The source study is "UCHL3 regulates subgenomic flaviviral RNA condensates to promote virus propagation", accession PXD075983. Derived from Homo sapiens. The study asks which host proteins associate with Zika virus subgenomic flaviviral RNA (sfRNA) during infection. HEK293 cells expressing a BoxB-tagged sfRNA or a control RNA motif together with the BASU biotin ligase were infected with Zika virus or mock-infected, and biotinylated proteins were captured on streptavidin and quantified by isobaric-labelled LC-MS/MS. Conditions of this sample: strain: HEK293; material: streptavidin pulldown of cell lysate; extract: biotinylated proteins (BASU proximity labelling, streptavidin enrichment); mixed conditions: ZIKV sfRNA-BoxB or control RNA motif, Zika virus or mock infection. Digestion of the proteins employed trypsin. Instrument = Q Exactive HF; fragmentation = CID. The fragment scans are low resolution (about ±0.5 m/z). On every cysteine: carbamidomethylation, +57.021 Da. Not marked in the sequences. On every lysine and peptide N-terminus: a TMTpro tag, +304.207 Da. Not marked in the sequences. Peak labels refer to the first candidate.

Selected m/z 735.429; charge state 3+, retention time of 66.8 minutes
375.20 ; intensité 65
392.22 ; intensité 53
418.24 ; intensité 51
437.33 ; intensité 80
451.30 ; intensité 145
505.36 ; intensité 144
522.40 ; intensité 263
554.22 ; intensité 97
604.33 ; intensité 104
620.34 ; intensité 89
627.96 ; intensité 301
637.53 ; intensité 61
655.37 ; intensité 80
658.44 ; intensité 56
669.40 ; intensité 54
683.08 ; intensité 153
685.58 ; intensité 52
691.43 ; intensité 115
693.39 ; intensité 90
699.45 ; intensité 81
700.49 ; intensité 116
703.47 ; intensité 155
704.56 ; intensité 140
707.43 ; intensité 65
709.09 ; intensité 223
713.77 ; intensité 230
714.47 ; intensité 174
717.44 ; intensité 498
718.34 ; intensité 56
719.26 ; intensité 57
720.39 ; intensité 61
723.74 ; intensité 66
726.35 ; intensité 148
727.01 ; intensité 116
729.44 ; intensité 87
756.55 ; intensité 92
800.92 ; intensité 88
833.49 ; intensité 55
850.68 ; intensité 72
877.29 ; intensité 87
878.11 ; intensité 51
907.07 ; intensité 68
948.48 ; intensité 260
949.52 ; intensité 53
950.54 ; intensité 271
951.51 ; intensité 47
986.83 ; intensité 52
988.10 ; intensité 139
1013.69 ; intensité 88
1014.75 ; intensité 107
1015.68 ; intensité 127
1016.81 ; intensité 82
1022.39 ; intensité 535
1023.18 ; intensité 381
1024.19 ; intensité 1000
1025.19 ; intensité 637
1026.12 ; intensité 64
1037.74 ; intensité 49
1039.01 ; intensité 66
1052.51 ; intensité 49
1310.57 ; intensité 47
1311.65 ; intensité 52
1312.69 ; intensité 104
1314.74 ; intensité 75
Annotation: y1 +K at 451.30, y3 +NQ at 693.39, y5++ +KE at 627.96, y6++ +D at 685.58, y9++ +SGS at 800.92, y10++ +V at 850.68, y11++ +L at 907.07, b1 +S at 392.22, b2 +L at 505.36, b3 +V at 604.33, b4 +S at 691.43, b6++ +GS at 418.24, b7 +D at 950.54, b9++ +KE at 756.55, b8-H2O++ at 683.08, b7 M+1 at 951.51
Candidate peptides:
1) SLVSGSDKENQK - very high
Modifications: only the fixed ones
Molecular formula: C76[13C]21H165N19[15N]6O31
Bonds covered: 8 of 11
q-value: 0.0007
Observed mass: 2203.265 Da
Stretches of unproven order: G5-S6, K8-E9, N10-Q11